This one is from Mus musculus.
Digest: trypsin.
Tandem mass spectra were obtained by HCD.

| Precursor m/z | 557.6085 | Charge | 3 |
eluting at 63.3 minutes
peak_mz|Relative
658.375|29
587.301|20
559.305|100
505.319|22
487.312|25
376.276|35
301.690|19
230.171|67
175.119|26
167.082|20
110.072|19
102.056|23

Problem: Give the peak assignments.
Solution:
* 376.276 = y1 +K[+229.1629]
* 505.319 = y2 +E
* 301.690 = y3(2+) +P
* 559.305 = b3 +[+229.1629]-QSN
* 658.375 = b4 +V
* 487.312 = y2-18
* 102.056 = imm E
* 230.171 = whole tag

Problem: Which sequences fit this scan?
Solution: [+229.1629]-QSNVEDS[+79.9663]PEK[+229.1629]
ID confidence: very high